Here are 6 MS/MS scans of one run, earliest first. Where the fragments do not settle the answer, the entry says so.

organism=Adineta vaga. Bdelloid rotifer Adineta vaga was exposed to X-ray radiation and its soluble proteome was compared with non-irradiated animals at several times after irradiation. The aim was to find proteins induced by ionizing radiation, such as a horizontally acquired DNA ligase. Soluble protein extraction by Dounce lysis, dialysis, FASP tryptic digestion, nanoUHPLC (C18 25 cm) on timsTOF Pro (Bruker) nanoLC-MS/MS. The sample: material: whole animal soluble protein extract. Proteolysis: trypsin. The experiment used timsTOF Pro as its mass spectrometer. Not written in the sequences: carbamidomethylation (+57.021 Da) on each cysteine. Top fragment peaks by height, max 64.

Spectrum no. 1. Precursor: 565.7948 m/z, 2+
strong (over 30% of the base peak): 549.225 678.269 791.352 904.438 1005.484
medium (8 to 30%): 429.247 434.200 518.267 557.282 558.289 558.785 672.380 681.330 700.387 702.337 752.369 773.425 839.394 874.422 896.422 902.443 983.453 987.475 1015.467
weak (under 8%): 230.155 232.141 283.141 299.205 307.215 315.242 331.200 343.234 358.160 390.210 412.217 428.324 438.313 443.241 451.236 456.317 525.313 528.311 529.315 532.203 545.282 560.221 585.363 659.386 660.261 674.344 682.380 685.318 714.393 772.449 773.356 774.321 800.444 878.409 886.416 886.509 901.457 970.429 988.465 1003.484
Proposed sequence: KQCWVPNAK
Confidence: fairly confident
Calculated monoisotopic mass: 1129.5702 Da; Precursor mass error: +4.2 ppm; Order not fixed by the main ion series: K1-Q2, P6-K9
Peak labels:
429.247  y4
702.337  b5
874.422  y7
557.282  prec-NH3^2
674.344  a5
714.393  y6
685.318  b5-NH3
412.217  y4-NH3
528.311  y5

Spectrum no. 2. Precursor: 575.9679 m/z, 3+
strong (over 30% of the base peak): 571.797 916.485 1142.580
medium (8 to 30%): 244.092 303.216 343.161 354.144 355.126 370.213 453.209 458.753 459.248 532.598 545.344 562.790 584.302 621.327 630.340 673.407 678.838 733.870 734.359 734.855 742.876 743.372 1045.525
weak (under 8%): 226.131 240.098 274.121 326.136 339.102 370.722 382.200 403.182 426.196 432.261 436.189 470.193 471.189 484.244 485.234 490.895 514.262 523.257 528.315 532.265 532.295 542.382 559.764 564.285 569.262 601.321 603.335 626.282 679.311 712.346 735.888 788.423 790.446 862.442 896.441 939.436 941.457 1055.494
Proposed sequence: IQQDVPEGADQIEKR
Confidence: confident
Calculated monoisotopic mass: 1724.8693 Da; Precursor mass error: +7.3 ppm; Order not fixed by the main ion series: I1-Q2, G8-A9, K14-R15
Peak labels:
571.797  y10^2
1142.580  y10
916.485  y8
545.344  y4
621.327  y11^2
734.855  y13-NH3^2+i
244.092  int QD
673.407  y5
343.161  int QDV
1045.525  y9
734.359  y13-NH3^2
733.870  y13-H2O^2
584.302  b5
458.753  y8^2
743.372  y13^2+i
562.790  y10-H2O^2
303.216  y2
678.838  y12^2
742.876  y13^2
370.213  b3
432.261  y3
514.262  y9-H2O^2
528.315  y4-NH3
523.257  y9^2
788.423  y6
485.234  b4

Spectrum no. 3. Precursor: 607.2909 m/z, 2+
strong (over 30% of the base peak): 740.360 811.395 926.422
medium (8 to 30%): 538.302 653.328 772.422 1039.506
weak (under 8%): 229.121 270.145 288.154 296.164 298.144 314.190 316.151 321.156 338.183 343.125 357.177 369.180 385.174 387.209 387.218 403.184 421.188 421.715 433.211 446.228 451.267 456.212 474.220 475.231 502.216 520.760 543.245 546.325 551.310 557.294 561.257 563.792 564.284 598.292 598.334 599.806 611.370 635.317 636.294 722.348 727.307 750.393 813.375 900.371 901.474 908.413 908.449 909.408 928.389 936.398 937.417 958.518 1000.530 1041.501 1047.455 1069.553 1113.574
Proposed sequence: SSIDASDSIYR
Confidence: confident
Calculated monoisotopic mass: 1212.5622 Da; Precursor mass error: +4.1 ppm; Order not fixed by the main ion series: Y10-R11
Peak labels:
926.422  y8
811.395  y7
740.360  y6
653.328  y5
538.302  y4
1039.506  y9
403.184  b4
316.151  int SID
908.413  y8-H2O
270.145  b3-H2O
451.267  y3
229.121  int ID
321.156  y2-NH3
456.212  b5-H2O
474.220  b5
385.174  b4-H2O
288.154  b3
543.245  b6-H2O
561.257  b6
446.228  a5
635.317  y5-H2O
338.183  y2
722.348  y6-H2O
636.294  y5-NH3

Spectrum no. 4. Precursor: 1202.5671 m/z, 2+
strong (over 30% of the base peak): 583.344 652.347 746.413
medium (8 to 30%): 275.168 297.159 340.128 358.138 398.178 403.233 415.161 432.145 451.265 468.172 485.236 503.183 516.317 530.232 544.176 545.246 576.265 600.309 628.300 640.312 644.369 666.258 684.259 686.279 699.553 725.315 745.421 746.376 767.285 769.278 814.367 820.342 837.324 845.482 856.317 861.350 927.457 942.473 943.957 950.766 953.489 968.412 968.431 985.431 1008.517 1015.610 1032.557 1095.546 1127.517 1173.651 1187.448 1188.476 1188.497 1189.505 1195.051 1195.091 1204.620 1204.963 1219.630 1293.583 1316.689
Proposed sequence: ASADYYNSISDPIDFTQIQQK
Confidence: fairly confident
Calculated monoisotopic mass: 2403.1230 Da; Precursor mass error: -1.4 ppm; Order not fixed by the main ion series: A1-I9, S10-F15, Q20-K21
Peak labels:
644.369  y5
403.233  y3
985.431  b9
516.317  y4
745.421  y6
968.412  b9-NH3
275.168  y2

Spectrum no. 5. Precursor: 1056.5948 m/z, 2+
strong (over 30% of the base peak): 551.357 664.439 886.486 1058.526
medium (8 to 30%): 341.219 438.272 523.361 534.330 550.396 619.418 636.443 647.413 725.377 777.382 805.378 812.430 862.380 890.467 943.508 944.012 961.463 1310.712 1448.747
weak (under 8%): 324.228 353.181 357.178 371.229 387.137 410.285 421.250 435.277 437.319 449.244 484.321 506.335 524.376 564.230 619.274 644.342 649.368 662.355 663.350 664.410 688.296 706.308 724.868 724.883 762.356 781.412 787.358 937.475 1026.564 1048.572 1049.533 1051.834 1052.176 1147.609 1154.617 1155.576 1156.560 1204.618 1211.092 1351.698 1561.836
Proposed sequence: LLNPILPFGSAVLDECLLK
Confidence: tentative
Other possibilities: ILNPILPFGSAVLDECLLK (tentative)
The I/L forms fit the peaks equally well.
Peak labels (first sequence):
664.439  b6
551.357  b5
886.486  y16^2
1448.747  y13
647.413  b6-NH3
438.272  b4
636.443  a6
523.361  a5
534.330  b5-NH3
944.012  y17^2+i
341.219  b3
943.508  y17^2
890.467  y7
777.382  y6
662.355  y5
1204.618  y11
324.228  int PIL
421.250  b4-NH3
724.883  y13^2
781.412  y14^2
1147.609  y10
644.342  y5-H2O
1351.698  y12
371.229  int SAVL
1561.836  y14

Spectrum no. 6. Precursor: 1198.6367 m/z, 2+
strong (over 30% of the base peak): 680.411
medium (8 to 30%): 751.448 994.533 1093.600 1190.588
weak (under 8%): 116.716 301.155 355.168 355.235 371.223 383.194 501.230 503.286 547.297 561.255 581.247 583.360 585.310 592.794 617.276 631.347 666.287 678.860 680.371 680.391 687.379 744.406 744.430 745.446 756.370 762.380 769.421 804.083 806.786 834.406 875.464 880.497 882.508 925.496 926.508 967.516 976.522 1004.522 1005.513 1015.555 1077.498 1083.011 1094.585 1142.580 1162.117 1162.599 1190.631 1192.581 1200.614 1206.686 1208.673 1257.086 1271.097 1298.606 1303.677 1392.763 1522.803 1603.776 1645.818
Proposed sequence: GLAIFELMEWIVNEAPPTLPR
Confidence: confident
Calculated monoisotopic mass: 2395.2610 Da; Precursor mass error: -0.9 ppm; Order not fixed by the main ion series: G1-I4, F5-E6, P17-R21
Peak labels:
680.411  y6
751.448  y7
994.533  y9
1093.600  y10
1190.588  b10
631.347  b6
744.430  b7
875.464  b8
880.497  y8
1206.686  y11
1303.677  b11
1004.522  b9
583.360  y5
1162.599  a10
1392.763  y12
503.286  int IFEL
1645.818  b14
355.235  b4
976.522  y9-H2O